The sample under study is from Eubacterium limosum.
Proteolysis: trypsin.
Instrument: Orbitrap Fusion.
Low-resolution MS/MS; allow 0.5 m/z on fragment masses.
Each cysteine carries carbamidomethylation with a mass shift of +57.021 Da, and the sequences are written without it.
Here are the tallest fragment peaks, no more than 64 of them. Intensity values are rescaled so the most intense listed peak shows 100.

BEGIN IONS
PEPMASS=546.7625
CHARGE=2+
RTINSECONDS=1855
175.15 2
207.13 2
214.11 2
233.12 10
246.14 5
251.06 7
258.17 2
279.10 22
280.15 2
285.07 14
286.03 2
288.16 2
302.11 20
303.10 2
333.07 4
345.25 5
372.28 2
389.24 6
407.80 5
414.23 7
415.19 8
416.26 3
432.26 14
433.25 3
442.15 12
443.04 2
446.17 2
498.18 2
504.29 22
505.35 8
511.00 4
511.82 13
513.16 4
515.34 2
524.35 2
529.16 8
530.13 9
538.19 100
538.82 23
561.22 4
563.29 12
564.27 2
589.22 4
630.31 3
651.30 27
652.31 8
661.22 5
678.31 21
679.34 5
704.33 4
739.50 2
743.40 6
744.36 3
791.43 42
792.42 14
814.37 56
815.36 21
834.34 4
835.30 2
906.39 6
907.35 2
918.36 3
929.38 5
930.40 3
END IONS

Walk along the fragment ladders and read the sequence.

The neutral mass calculated from the precursor m/z 546.7625 and charge 2+ is 1091.510 Da.

y ladder, read from the C-terminal end, beginning with water plus a proton (19.018):
y1 175.15: +156.13 = R
y2 246.14: +70.99 = A
y3 345.25: +99.11 = V
y4 432.26: +87.01 = S
y5 563.29: +131.03 = M
y6 678.31: +115.02 = D
y7 791.43: +113.12 = L/I
y8 906.39: +114.96 = D
MH+ exceeds the last y ion by 186.13, corresponding to W

b ladder as read from the N-terminus, with a proton (1.007) as the base:
b2 302.11: +301.10 = a mass that would fit D + W
b3 415.19: +113.08 = L/I
b4 530.13: +114.94 = D
b5 661.22: +131.09 = M
b? 918.36: +257.14 = a mass that would fit A + W, or C(+57.02) + P, or E + K/Q, or R + T
What remains between the final b ion and the whole peptide (MH+, less water)? 156.15 = R

Assigned peptide WDLDMSVAR, theoretical mass 1091.507 Da. These steps cannot tell L from I.

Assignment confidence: confident
Fragment assignments: 538.19: parent-18^2, 791.43: y7, 678.31: y6, 302.11: b2, 792.42: y7 M+1, 432.26: y4, 285.07: b2-17, 563.29: y5, 530.13: b4, 415.19: b3, 414.23: y4-18, 906.39: y8, 679.34: y6 M+1, 246.14: y2, 345.25: y3, 661.22: b5, 433.25: y4 M+1, 918.36: b8, 416.26: b3 M+1, 564.27: y5 M+1, 175.15: y1, 907.35: y8 M+1